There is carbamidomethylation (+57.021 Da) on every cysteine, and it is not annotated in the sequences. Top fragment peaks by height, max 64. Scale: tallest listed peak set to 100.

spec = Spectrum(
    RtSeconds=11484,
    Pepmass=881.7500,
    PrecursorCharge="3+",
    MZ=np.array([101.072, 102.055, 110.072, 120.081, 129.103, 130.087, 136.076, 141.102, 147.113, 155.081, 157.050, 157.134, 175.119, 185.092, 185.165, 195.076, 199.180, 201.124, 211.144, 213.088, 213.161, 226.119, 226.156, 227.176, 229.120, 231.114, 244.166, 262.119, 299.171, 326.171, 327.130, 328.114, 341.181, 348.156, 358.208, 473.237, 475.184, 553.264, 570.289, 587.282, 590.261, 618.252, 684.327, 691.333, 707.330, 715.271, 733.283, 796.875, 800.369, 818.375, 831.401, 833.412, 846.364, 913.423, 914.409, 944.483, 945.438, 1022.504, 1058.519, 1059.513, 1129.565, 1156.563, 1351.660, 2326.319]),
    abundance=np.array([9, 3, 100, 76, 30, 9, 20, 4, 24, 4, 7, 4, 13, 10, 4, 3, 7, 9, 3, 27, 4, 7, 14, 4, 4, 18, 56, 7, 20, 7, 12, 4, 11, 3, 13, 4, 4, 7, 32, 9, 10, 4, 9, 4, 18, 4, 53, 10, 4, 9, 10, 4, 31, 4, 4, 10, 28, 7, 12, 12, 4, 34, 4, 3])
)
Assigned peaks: 147.113 is y1 +K, 244.166 is y2 +P, 358.208 is y3 +N, 473.237 is y4 +D, 570.289 is y5 +P, 684.327 is y6 +N, 831.401 is y7 +F, 944.483 is y8 +I, 1059.513 is y9 +D, 1156.563 is y10 +P, 129.103 is y1-H2O, 130.087 is y1-NH3, 226.156 is y2-H2O, 341.181 is y3-NH3, 553.264 is y5-NH3, 185.092 is int PD-CO, 185.165 is int IV-CO, 201.124 is int DI-CO, 213.088 is int PD, 213.161 is int IV, 229.120 is int DI, 262.119 is int FN, 299.171 is int LAN, 326.171 is int PDI, 327.130 is int NPD, 587.282 is int PDIFN, 101.072 is Imm-Q, 102.055 is Imm-E, 110.072 is Imm-H, 120.081 is Imm-F
Best candidate: [+42.0106]-QFFMEDIVLANHPDIFNPDNPK
Conf.: 0.90
Other possibilities: none
Modified residues: acetylation on the N-terminus
Molecular formula: C121H175N29O36S
Intensity explained: 64%
Cleavages seen: 10 of 21
From protein: Double-strand break repair protein MRE11 (MRE11, P49959)
Species: Homo sapiens
Stretches of unproven order: Q1-H12

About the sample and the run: The sample derives from Homo sapiens. Sample details: material: peripheral blood mononuclear cells; treatment: untreated control; extract: nuclear proteins; method: Q Exactive LC-MS/MS. Proteins were proteolysed with trypsin. For these spectra the fragmentation method was HCD.